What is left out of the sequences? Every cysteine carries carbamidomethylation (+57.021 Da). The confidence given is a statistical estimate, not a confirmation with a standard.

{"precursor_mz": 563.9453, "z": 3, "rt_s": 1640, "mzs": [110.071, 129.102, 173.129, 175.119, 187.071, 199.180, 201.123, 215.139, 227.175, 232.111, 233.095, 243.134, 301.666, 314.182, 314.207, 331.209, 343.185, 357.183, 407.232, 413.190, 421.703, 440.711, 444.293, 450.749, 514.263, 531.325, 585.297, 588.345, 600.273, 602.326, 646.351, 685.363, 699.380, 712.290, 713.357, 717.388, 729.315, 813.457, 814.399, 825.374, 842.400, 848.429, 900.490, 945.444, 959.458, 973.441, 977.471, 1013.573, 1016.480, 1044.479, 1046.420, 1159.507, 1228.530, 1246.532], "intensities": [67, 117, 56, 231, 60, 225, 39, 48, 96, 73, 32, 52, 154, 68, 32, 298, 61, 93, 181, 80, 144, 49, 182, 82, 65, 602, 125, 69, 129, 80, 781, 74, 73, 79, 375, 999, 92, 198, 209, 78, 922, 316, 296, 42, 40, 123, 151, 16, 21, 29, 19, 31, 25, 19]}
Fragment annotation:
| m/z | ion |
|---|---|
| 175.119 | y1 +R |
| 331.209 | y3 +GV |
| 444.293 | y4 +L |
| 531.325 | y5 +S |
| 646.351 | y6 +D |
| 717.388 | y7 +A |
| 848.429 | y8 +M |
| 977.471 | y9 +E |
| 243.134 | b2 +IE |
| 514.263 | b4 +RD |
| 585.297 | b5 +A |
| 713.357 | b6 +Q |
| 357.183 | b6 2+ |
| 842.400 | b7 +E |
| 421.703 | b7 2+ |
| 973.441 | b8 +M |
| 1044.479 | b9 +A |
| 1159.507 | b10 +D |
| 1246.532 | b11 +S |
| 314.182 | y3-NH3 |
| 699.380 | y7-H2O |
| 959.458 | y9-H2O |
| 825.374 | b7-NH3 |
| 413.190 | b7-NH3 2+ |
| 1228.530 | b11-H2O |
| 215.139 | a2 |
| 685.363 | a6 |
| 945.444 | a8 |
| 1016.480 | a9 |
| 173.129 | SL-CO internal |
| 187.071 | DA internal |
| 201.123 | SL internal |
Potential peptides:
1. IERDAQEMADSLGVR (confidence 0.99)
Molecular formula: C68H116N22O26S
Precursor error: -0.7 ppm
Matched intensity: 73%
Bonds covered: 11 of 14
From protein: Eukaryotic translation initiation factor 5B (EIF5B, O60841)
Position in protein: 1041-1055
Species: Homo sapiens
Measured neutral mass: 1688.814 Da

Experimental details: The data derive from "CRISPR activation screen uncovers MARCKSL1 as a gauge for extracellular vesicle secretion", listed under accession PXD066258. The material is from Homo sapiens. Peptides were produced with trypsin as the protease. Fragmentation method: HCD.